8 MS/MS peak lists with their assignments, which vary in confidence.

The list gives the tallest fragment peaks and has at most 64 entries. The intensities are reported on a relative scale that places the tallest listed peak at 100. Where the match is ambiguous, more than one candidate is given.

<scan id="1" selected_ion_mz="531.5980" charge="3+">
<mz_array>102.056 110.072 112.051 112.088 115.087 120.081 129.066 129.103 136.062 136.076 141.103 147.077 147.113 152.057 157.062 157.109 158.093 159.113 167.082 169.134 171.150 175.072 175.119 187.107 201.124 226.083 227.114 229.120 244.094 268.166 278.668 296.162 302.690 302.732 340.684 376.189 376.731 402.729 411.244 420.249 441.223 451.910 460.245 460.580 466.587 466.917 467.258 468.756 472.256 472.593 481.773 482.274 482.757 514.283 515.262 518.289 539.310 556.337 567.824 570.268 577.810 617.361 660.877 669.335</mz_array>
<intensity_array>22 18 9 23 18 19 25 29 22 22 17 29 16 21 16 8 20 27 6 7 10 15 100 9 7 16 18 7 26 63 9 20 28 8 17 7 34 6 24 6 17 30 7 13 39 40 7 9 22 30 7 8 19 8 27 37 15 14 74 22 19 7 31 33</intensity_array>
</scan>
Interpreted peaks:
| m/z | ion |
|---|---|
| 175.12 | y1 |
| 556.34 | y4 |
| 278.67 | y4^2 |
| 376.73 | y6^2 |
| 175.07 | b2 |
| 460.25 | b5 |
| 157.11 | y1-18 |
| 158.09 | y1-17 |
| 539.31 | y4-17 |
| 411.24 | y7-98^2 |
| 468.76 | y8-98^2 |
| 518.29 | y9-98^2 |
| 567.82 | y10-98^2 |
| 617.36 | y11-98^2 |
| 660.88 | y12-98^2 |
| 157.06 | b2-18 |
| 244.09 | b3-18 |
| 147.08 | a2 |
| 112.09 | imm(R-17) |
First choice: SSSVVVDS[+79.9663]PVPQRR
Conf.: 99%
Runners-up: none

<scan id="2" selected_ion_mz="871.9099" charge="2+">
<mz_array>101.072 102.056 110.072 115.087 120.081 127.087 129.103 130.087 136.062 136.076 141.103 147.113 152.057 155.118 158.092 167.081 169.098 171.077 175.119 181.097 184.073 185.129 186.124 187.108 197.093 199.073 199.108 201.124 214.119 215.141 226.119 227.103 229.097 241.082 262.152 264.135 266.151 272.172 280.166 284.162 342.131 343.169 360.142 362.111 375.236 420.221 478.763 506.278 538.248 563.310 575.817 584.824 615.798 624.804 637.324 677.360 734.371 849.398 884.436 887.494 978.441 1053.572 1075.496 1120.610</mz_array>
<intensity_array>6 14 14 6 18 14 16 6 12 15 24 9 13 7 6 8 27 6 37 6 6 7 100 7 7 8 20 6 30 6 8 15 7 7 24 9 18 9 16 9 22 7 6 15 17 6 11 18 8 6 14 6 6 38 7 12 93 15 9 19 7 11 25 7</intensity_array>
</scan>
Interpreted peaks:
| m/z | ion |
|---|---|
| 175.12 | y1 |
| 262.15 | y2 |
| 420.22 | y4 |
| 677.36 | y7 |
| 887.49 | y9 |
| 624.80 | y12^2 |
| 215.14 | b2 |
| 158.09 | y1-17 |
| 478.76 | y10-98^2 |
| 1053.57 | y11-98 |
| 575.82 | y12-98^2 |
| 615.80 | y12-18^2 |
| 284.16 | b3-98 |
| 362.11 | int. PPS[+79.9663] |
First choice: LTS[+79.9663]LPPS[+79.9663]PLSAVASSR
Conf.: 95%
Runners-up: none

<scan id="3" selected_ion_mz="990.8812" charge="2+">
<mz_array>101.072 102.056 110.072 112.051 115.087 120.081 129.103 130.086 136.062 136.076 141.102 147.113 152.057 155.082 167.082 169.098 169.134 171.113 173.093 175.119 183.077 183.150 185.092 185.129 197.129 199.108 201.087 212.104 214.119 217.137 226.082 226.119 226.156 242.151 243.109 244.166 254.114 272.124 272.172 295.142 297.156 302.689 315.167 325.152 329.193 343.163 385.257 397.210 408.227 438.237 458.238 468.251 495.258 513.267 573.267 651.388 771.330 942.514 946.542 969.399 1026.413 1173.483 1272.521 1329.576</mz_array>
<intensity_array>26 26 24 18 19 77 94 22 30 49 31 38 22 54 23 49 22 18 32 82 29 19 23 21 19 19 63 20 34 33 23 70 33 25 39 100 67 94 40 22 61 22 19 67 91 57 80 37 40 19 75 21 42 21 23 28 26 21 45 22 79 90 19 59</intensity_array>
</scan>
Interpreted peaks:
| m/z | ion |
|---|---|
| 175.12 | y1 |
| 272.17 | y2 |
| 329.19 | y3 |
| 458.24 | y4 |
| 573.27 | y5 |
| 201.09 | b2 |
| 272.12 | b3 |
| 343.16 | b4 |
| 513.27 | b6 |
| 771.33 | y7-98 |
| 183.08 | b2-18 |
| 254.11 | b3-18 |
| 325.15 | b4-18 |
| 438.24 | b5-18 |
| 495.26 | b6-18 |
| 102.06 | a1 |
| 173.09 | a2 |
| 315.17 | a4 |
| 214.12 | int. AAA |
| 242.15 | int. ALG |
| 120.08 | imm(F) |
First choice: EAAALGVFGS[+79.9663]ES[+79.9663]EDEGPR
Conf.: 99%
Runners-up: none

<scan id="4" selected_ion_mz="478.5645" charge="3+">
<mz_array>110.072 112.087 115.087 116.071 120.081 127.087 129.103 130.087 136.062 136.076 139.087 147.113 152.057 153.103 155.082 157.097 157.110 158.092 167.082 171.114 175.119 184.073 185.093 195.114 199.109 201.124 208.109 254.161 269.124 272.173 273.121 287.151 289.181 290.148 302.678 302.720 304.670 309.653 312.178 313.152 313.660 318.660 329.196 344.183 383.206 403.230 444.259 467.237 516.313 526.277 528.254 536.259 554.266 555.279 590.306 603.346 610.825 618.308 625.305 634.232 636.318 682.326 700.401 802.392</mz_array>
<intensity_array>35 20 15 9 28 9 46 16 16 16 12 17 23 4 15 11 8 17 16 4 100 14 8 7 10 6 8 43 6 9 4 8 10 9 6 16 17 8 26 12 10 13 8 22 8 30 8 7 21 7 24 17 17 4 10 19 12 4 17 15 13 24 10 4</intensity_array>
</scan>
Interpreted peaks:
| m/z | ion |
|---|---|
| 175.12 | y1 |
| 272.17 | y2 |
| 618.31 | y10^2 |
| 199.11 | b2 |
| 157.11 | y1-18 |
| 158.09 | y1-17 |
| 254.16 | y2-18 |
| 383.21 | y3-18 |
| 171.11 | a2 |
| 112.09 | imm(R-17) |
First choice: TPPT[+79.9663]MPVKTEPR
Conf.: 25%
Runners-up: TPPTMPVKT[+79.9663]EPR, probability 20%
The doubt is over which residue is modified.

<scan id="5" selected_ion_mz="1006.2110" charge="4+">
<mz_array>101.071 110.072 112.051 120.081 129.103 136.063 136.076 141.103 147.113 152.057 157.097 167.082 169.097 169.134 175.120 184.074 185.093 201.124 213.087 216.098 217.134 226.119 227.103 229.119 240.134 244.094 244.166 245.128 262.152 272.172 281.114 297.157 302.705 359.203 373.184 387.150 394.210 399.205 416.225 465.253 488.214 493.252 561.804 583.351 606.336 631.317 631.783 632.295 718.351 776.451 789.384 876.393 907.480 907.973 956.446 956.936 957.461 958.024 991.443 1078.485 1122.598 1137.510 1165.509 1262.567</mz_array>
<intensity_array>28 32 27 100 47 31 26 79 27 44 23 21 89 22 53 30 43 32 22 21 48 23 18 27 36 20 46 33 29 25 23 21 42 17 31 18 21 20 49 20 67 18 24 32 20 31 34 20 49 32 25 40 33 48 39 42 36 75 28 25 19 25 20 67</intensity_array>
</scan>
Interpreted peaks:
| m/z | ion |
|---|---|
| 175.12 | y1 |
| 262.15 | y2 |
| 359.20 | y3 |
| 416.23 | y4 |
| 631.32 | y6 |
| 718.35 | y7 |
| 789.38 | y8 |
| 991.44 | y10 |
| 1078.49 | y11 |
| 1165.51 | y12 |
| 1262.57 | y13 |
| 631.78 | y13^2 |
| 169.10 | b2 |
| 394.21 | b4 |
| 465.25 | b5 |
| 245.13 | y2-17 |
| 399.21 | y4-17 |
| 141.10 | a2 |
| 297.16 | int. PQA |
| 387.15 | int. DPSS |
| 488.21 | int. DPFQ |
| 101.07 | imm(Q) |
| 120.08 | imm(F) |
| 136.08 | imm(Y) |
First choice: APPQAENPRPT[+79.9663]LVAGNSYLTDPFQDPSSDSASSQGPSR
Conf.: 50%
Runners-up: APPQAENPRPTLVAGNS[+79.9663]YLTDPFQDPSSDSASSQGPSR, probability 25%; APPQAENPRPTLVAGNSYLT[+79.9663]DPFQDPSSDSASSQGPSR, probability 10%
The doubt is over which residue is modified.

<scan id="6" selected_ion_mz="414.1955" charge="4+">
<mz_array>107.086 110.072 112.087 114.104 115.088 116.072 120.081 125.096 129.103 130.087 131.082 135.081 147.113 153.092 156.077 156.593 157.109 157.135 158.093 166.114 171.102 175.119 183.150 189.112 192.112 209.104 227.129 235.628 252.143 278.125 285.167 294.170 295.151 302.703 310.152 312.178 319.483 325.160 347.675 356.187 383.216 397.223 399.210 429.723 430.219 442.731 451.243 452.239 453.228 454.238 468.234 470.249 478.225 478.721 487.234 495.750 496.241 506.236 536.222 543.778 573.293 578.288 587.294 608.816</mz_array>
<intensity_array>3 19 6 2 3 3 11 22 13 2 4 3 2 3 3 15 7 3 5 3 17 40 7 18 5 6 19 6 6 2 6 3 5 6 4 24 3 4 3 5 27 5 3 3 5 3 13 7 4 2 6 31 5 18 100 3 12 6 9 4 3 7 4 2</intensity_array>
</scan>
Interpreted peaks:
| m/z | ion |
|---|---|
| 175.12 | y1 |
| 312.18 | y2 |
| 156.59 | y2^2 |
| 383.22 | y3 |
| 192.11 | y3^2 |
| 470.25 | y4 |
| 235.63 | y4^2 |
| 285.17 | b2 |
| 399.21 | b3 |
| 536.22 | b8^2 |
| 157.11 | y1-18 |
| 158.09 | y1-17 |
| 294.17 | y2-18 |
| 295.15 | y2-17 |
| 452.24 | y4-18 |
| 468.23 | b4-98 |
| 356.19 | b6-98^2 |
| 429.72 | b7-98^2 |
| 487.23 | b8-98^2 |
| 543.78 | b9-98^2 |
| 587.29 | b10-98^2 |
| 209.10 | int. AH |
| 506.24 | int. SRFD |
| 110.07 | imm(H) |
| 112.09 | imm(R-17) |
| 120.08 | imm(F) |
First choice: RQNS[+79.9663]SRFDISAHR
Conf.: 80%
Runners-up: RQNSS[+79.9663]RFDISAHR, probability 20%
The doubt is over which residue is modified.

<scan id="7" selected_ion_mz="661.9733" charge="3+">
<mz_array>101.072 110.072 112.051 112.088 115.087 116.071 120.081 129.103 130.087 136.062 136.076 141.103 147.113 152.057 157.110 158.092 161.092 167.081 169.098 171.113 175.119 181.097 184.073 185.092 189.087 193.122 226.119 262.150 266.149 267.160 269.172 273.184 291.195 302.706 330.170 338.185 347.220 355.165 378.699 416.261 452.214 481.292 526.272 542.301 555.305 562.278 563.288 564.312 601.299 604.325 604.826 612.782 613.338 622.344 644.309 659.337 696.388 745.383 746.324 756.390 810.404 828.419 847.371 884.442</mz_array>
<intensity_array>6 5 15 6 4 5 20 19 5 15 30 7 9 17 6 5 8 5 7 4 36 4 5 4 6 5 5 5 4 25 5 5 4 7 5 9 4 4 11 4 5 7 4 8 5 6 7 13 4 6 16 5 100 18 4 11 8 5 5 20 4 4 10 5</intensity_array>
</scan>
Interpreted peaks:
| m/z | ion |
|---|---|
| 147.11 | y1 |
| 562.28 | y6 |
| 659.34 | y7 |
| 330.17 | y7^2 |
| 756.39 | y8 |
| 378.70 | y8^2 |
| 884.44 | y10 |
| 189.09 | b2 |
| 563.29 | b6 |
| 129.10 | y1-18 |
| 130.09 | y1-17 |
| 810.40 | y9-17 |
| 161.09 | a2 |
| 120.08 | imm(F) |
First choice: TSFGLGSTT[+79.9663]PAGAPPAADASK
Conf.: 65%
Runners-up: TSFGLGST[+79.9663]TPAGAPPAADASK, probability 15%; TSFGLGS[+79.9663]TTPAGAPPAADASK, probability 10%
The doubt is over which residue is modified.

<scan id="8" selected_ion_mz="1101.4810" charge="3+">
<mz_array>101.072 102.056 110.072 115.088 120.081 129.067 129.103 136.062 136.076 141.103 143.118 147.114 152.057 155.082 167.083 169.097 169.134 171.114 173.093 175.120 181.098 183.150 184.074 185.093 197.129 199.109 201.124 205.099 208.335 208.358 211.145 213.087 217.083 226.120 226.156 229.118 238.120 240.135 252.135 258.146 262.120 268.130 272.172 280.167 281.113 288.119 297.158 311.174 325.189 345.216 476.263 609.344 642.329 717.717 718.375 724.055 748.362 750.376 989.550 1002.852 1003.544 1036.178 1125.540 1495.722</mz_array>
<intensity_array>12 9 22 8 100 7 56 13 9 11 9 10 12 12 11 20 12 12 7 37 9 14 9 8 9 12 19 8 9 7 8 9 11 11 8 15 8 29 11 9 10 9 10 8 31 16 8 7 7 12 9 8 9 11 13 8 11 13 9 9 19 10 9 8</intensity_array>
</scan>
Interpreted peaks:
| m/z | ion |
|---|---|
| 175.12 | y1 |
| 1495.72 | y13 |
| 748.36 | y13^2 |
| 217.08 | b2 |
| 288.12 | b3 |
| 102.06 | imm(E) |
| 120.08 | imm(F) |
First choice: SEAIASSRNS[+79.9663]PLSM[+15.9949]LS[+79.9663]PKDDVETNFAFGR
Conf.: 15%
Runners-up: SEAIAS[+79.9663]SRNS[+79.9663]PLSM[+15.9949]LSPKDDVETNFAFGR, probability 10%; SEAIAS[+79.9663]SRNSPLSM[+15.9949]LS[+79.9663]PKDDVETNFAFGR, probability 5%; SEAIASS[+79.9663]RNS[+79.9663]PLSM[+15.9949]LSPKDDVETNFAFGR, probability 5%
The doubt is over which residue is modified.

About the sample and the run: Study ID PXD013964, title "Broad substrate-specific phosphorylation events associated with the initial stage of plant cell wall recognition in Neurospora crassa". Sample source (organism): Neurospora crassa. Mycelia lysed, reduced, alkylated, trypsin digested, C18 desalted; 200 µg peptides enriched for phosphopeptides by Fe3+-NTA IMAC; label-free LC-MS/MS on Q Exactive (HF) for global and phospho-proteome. Peptides were generated by digestion with trypsin.